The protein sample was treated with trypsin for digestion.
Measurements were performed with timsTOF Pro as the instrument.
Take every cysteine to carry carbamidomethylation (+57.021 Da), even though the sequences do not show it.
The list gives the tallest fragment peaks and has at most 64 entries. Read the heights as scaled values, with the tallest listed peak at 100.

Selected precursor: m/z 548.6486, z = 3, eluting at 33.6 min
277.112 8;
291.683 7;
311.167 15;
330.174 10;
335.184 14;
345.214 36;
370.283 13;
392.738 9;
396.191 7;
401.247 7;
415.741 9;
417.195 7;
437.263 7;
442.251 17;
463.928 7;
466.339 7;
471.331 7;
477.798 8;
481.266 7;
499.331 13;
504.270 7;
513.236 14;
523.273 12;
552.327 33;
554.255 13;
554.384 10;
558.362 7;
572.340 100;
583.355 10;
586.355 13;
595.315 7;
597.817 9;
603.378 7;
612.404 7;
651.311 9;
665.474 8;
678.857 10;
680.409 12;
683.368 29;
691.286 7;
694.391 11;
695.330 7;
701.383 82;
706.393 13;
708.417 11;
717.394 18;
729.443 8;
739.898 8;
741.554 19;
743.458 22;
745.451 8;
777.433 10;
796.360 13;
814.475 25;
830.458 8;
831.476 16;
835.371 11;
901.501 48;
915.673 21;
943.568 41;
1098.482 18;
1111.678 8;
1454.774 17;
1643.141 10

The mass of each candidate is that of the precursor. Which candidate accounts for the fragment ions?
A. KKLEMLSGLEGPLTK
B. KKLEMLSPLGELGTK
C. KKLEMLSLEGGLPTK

Which one? C, KKLEMLSLEGGLPTK. Matching b and y ions: 7 for A, 7 for B and 11 for C.

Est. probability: 0.99
Peak annotations:
345.214  y3+
370.283  b3+
415.741  b7++
442.251  y9-H2O++
471.331  a4+
499.331  b4+
572.340  y6+
683.368  y7-H2O+
694.391  y13++
701.383  y7+
743.458  b6+
814.475  y8+
901.501  y9+
943.568  b8+